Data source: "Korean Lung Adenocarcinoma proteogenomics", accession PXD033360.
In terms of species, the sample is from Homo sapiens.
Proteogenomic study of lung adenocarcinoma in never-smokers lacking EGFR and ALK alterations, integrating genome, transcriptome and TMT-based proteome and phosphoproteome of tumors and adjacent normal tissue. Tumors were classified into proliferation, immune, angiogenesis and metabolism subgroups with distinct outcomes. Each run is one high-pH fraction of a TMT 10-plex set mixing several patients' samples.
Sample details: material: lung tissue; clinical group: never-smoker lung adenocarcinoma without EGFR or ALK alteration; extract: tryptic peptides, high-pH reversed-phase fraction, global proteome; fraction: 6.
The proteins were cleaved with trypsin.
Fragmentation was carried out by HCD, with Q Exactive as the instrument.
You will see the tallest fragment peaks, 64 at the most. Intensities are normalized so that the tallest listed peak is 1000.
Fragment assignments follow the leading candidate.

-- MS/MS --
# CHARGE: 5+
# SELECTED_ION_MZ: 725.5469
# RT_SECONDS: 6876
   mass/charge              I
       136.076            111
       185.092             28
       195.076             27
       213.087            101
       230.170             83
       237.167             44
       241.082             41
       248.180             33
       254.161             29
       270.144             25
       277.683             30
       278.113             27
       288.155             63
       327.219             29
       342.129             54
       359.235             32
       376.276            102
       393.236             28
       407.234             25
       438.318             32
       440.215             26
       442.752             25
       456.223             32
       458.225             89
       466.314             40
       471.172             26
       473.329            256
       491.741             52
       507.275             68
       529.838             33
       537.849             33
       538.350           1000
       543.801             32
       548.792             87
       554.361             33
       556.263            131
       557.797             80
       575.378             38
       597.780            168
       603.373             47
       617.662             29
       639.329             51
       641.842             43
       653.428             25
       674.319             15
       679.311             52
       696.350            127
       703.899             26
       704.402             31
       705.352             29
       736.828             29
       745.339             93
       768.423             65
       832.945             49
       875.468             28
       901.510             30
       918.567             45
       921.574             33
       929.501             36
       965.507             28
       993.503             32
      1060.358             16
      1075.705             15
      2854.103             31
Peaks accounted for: 376.276 (y_1); 473.329 (y_2); 237.167 (y_2++); 538.350 (y_7++); 359.235 (y_7+++); 703.899 (y_10++); 768.423 (y_11++); 832.945 (y_12++); 456.223 (b_5++); 491.741 (b_6++); 556.263 (b_7++); 745.339 (b_10++); 529.838 (y_7-NH3++); 554.361 (b_3-H3PO4); 277.683 (b_3-H3PO4++); 653.428 (b_4-H3PO4); 327.219 (b_4-H3PO4++); 407.234 (b_5-H3PO4++); 442.752 (b_6-H3PO4++); 507.275 (b_7-H3PO4++); 557.797 (b_8-H3PO4++); 597.780 (b_8-H2O++); 639.329 (b_9-H3PO4++); 679.311 (b_9-H2O++); 696.350 (b_10-H3PO4++); 736.828 (b_10-NH3++); 185.092 (int. PD-CO); 213.087 (int. PD); 254.161 (int. PR); 278.113 (int. YN); 342.129 (int. PDE); 466.314 (int. PRVI); 471.172 (int. PDEE); 603.373 (int. PRVIH); 136.076 (imm(Y)); 230.170 (whole tag); 704.402 (y_10++ 13C)
Sequences that fit:
* (tmt)-RVS(ph)VC(cam)AETYNPDEEEEDTDPRVIHPK(tmt): high, 95%
Mods: a TMT 6/10/11-plex tag on the N-terminus, phosphorylation on S3, carbamidomethylation on C5 and a TMT 6/10/11-plex tag on K26
Monoisotopic mass: 3622.7017 Da
Precursor mass error: -1.0 ppm
Bond coverage: 10 of 25
From protein: cAMP-dependent protein kinase type II-alpha regulatory subunit (PRKAR2A, P13861)
Residues: 97-122
Organism: Homo sapiens
Measured neutral mass: 3622.698 Da